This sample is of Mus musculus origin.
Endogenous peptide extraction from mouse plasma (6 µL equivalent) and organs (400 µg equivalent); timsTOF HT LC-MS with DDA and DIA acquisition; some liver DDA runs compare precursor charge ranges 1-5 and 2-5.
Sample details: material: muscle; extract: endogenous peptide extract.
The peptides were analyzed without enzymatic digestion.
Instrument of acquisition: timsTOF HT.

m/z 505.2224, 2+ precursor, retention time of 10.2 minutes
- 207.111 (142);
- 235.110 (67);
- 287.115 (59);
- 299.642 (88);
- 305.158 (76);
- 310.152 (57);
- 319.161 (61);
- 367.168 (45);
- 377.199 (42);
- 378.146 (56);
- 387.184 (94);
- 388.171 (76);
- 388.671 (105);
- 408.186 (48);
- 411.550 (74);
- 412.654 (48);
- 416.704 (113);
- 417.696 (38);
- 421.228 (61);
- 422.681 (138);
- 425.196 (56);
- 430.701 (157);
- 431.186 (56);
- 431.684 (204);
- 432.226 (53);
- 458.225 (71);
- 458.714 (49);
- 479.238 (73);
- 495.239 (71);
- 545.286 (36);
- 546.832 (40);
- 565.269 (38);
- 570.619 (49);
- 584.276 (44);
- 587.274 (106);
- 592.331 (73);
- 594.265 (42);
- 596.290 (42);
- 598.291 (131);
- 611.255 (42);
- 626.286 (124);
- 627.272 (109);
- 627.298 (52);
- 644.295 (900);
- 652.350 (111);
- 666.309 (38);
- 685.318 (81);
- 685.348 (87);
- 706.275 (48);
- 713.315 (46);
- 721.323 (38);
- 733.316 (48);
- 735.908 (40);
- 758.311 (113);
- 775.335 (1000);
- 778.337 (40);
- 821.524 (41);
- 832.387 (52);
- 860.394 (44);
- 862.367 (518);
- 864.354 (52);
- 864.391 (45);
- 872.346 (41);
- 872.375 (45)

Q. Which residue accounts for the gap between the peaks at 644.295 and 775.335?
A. The spacing comes out at 131.040. That corresponds to methionine (M), residue mass 131.040.

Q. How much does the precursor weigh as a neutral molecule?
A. 1008.430 Da, found by subtracting 1.00728 from the m/z and multiplying the difference by 2.

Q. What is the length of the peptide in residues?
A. Number of residues: 9.

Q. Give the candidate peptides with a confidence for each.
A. FSMGSRGHM [very strong]

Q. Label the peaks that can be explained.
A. 287.12 y2, 587.27 y5, 644.30 y6, 775.34 y7, 388.17 y7^2, 862.37 y8, 431.68 y8^2, 235.11 b2, 666.31 b6, 860.39 b8, 430.70 b8^2, 626.29 y6-18, 627.27 y6-17, 758.31 y7-17, 422.68 y8-18^2, 207.11 a2, 832.39 a8

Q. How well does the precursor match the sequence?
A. Theoretical m/z 505.2208; mass error +3.3 ppm.

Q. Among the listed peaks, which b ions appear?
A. b2, b6 and b8.